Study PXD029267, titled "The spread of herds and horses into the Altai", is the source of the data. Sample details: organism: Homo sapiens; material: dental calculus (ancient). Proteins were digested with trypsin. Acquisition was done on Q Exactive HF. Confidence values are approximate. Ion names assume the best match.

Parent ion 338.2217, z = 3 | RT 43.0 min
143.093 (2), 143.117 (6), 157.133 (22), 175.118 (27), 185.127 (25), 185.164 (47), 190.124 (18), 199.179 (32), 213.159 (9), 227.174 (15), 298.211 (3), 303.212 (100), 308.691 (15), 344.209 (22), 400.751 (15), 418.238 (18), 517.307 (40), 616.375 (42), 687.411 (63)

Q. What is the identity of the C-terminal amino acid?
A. R, arginine.

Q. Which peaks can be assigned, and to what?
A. [(175.118, "y1"), (303.212, "y2"), (418.238, "y3"), (517.307, "y4"), (616.375, "y5"), (308.691, "y5^2"), (687.411, "y6"), (344.209, "y6^2"), (400.751, "y7^2"), (213.159, "b2"), (185.164, "a2"), (157.133, "int. LA-CO"), (185.127, "int. LA"), (199.179, "int. LL-CO"), (227.174, "int. LL"), (298.211, "int. LLA")]

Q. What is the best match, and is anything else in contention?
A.
1) VLLAVVDKR (confident)